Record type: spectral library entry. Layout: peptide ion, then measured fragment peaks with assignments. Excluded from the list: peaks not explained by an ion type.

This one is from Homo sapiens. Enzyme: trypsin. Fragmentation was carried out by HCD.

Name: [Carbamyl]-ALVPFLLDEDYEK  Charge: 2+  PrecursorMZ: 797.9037
228.134 | 100.00 = b2+; 1268.607 | 86.38 = y10+; 1024.484 | 22.16 = y8+; 245.128 | 21.01 = PF internal;
634.806 | 18.71 = y10++; 911.397 | 18.63 = y7+; 217.133 | 16.33 = PF-CO internal; 358.213 | 15.50 = PFL internal;
327.203 | 13.71 = b3+; 200.139 | 12.12 = a2+; 683.287 | 11.93 = y5+; 1171.554 | 9.71 = y9+;
439.219 | 6.57 = y3+; 299.207 | 6.09 = a3+; 554.247 | 4.89 = y4+; 115.050 | 4.30 = b1+;
471.296 | 4.26 = PFLL internal; 360.104 | 4.02 = DED internal; 276.155 | 3.58 = y2+; 136.076 | 2.96 = immonium Y;
665.280 | 2.80 = y5-H2O+; 120.081 | 2.76 = immonium F; 1250.599 | 2.75 = y10-H2O+; 147.113 | 2.44 = y1+;
129.102 | 2.27 = y1-H2O+; 245.077 | 1.29 = DE internal; 715.364 | 1.29 = PFLLDE internal; 1367.664 | 1.25 = y11+;
258.144 | 1.22 = y2-H2O+; 261.160 | 1.08 = FL internal; 684.344 | 1.02 = y11++
Confidence in the match: 0.99

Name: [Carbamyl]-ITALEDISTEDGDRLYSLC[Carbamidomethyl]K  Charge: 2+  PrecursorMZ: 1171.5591
329.182 | 100.00 = b3+; 311.172 | 91.04 = b3-H2O+; 1543.703 | 62.60 = y13+; 240.134 | 47.72 = b2-H2O+;
1111.556 | 42.91 = y9+; 442.266 | 32.64 = b4+; 307.143 | 31.02 = y2+; 1771.809 | 26.82 = y15+;
258.145 | 26.52 = b2+; 1900.857 | 24.91 = y16+; 507.262 | 22.54 = y4+; 157.098 | 22.13 = b1+;
358.162 | 20.85 = LED internal; 1456.703 | 19.31 = y12+; 129.103 | 18.60 = a1+; 939.519 | 16.57 = y7+;
1226.598 | 14.51 = y10+; 1656.818 | 14.18 = y14+; 571.311 | 13.62 = b5+; 1356.660 | 12.91 = y11+ M+1;
1355.646 | 12.75 = y11+; 415.221 | 10.71 = TALE internal; 420.229 | 10.68 = y3+; 268.167 | 10.31 = TAL-H2O internal;
286.178 | 9.42 = TAL internal; 429.198 | 6.75 = ALED internal; 147.113 | 6.18 = y1+
Confidence in the match: 0.99

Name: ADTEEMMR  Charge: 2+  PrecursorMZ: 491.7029
566.242 | 100.00 = y4+; 187.071 | 61.57 = b2+; 159.077 | 49.68 = a2+; 175.119 | 49.54 = y1+;
74.061 | 45.07 = immonium T; 796.331 | 42.46 = y6+; 437.199 | 42.41 = y3+; 695.281 | 41.55 = y5+;
447.179 | 30.59 = y7-H2O++; 203.102 | 29.42 = TE-CO internal; 84.045 | 28.17 = immonium E-H2O; 231.097 | 23.01 = TE internal;
306.160 | 20.95 = y2+; 270.108 | 17.29 = b3-H2O+; 389.666 | 16.82 = y6-H2O++; 213.087 | 15.21 = TE-H2O internal;
102.055 | 14.73 = immonium E; 104.053 | 13.88 = immonium M; 677.276 | 12.18 = y5-H2O+; 288.118 | 11.21 = b3+;
88.040 | 6.54 = immonium D; 217.082 | 6.45 = DT internal; 548.232 | 6.18 = y4-H2O+; 911.347 | 5.82 = y7+;
189.088 | 5.22 = DT-CO internal; 199.071 | 3.92 = DT-H2O internal; 398.672 | 3.39 = y6++; 289.130 | 2.97 = y2-NH3+
Confidence in the match: 0.99

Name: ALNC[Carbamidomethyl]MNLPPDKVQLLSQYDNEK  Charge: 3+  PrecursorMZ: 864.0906
887.453 | 100.00 = y15++; 438.234 | 38.50 = PPDK internal; 883.379 | 35.06 = y7+; 157.134 | 31.91 = a2+;
406.120 | 25.59 = NC[Carbamidomethyl]M internal; 996.462 | 22.77 = y8+; 185.128 | 21.47 = b2+; 668.290 | 18.88 = y5+;
390.199 | 17.30 = y3+; 505.226 | 16.86 = y4+; 878.941 | 16.43 = y15-NH3++; 275.080 | 16.42 = NC[Carbamidomethyl] internal;
1773.892 | 15.86 = y15+; 1109.549 | 15.71 = y9+; 1237.601 | 14.56 = y10+; 665.362 | 13.66 = PPDKVQ internal;
299.171 | 13.53 = b3+; 341.182 | 12.19 = PDK internal; 878.445 | 11.80 = y15-H2O++; 129.102 | 11.60 = y1-H2O+;
838.927 | 11.22 = y14++; 817.368 | 10.93 = b7+; 228.134 | 10.72 = LN internal; 310.140 | 9.89 = PPD internal;
520.164 | 9.79 = NC[Carbamidomethyl]MN internal; 459.202 | 9.78 = b4+; 276.155 | 9.65 = y2+; 537.303 | 9.53 = PPDKV internal;
147.113 | 9.39 = y1+; 796.350 | 8.03 = y6+; 246.090 | 7.81 = MN internal; 1336.675 | 7.52 = y11+;
325.187 | 7.50 = NLP internal; 687.259 | 7.20 = b6-NH3+; 355.235 | 7.10 = QLL internal; 200.139 | 6.74 = LN-CO internal;
1676.835 | 6.52 = y14+; 440.251 | 6.36 = PDKV internal; 830.418 | 6.20 = y14-NH3++; 1066.539 | 6.02 = y18++;
431.207 | 5.76 = a4+; 136.075 | 5.56 = immonium Y; 1220.585 | 5.43 = y10-NH3+; 373.172 | 5.40 = y3-NH3+;
422.241 | 5.29 = NLPP internal; 800.350 | 5.15 = b7-NH3+; 866.361 | 5.06 = y7-NH3+; 211.145 | 5.03 = LP internal;
944.002 | 4.93 = y16++; 1219.595 | 4.81 = y10-H2O+; 329.184 | 4.65 = LSQ internal; 992.514 | 4.64 = y17-NH3++;
1203.577 | 4.58 = y20++; 778.338 | 4.57 = y6-H2O+; 130.086 | 4.54 = y1-NH3+; 216.098 | 4.54 = SQ internal;
732.891 | 4.39 = y12++; 610.303 | 4.30 = y10-H2O++
Confidence in the match: 0.99